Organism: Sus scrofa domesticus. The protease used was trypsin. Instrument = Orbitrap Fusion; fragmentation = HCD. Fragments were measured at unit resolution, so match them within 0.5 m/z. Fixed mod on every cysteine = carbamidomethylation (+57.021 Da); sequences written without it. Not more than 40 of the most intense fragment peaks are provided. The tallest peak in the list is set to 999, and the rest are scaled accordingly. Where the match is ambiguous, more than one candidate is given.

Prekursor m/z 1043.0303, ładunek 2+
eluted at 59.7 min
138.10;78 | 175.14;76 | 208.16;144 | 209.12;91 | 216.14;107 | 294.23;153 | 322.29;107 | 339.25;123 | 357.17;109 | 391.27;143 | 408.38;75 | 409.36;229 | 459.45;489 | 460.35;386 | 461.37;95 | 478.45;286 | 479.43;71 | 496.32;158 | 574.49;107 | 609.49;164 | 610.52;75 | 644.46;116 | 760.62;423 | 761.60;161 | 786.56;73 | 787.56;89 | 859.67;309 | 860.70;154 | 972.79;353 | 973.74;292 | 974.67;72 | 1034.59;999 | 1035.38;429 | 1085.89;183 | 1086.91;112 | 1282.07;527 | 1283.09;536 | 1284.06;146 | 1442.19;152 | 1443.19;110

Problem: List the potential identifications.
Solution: QPLSSMCPVIIVGEDGQVR
Estimated confidence: 99%

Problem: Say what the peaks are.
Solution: 175.14 is y1, 208.16 is b2-H2O, 322.29 is b3-NH3, 339.25 is b3, 408.38 is b4-H2O, 409.36 is b4-NH3, 459.45 is y4, 496.32 is b5-NH3, 574.49 is y5, 644.46 is b6, 760.62 is y7, 761.60 is y7 isotope, 786.56 is b7-H2O, 787.56 is b7-NH3, 859.67 is y8, 860.70 is y8 isotope, 972.79 is y9, 1085.89 is y10, 1086.91 is y10 isotope, 1282.07 is y12, 1283.09 is y12 isotope, 1442.19 is y13, 1443.19 is y13 isotope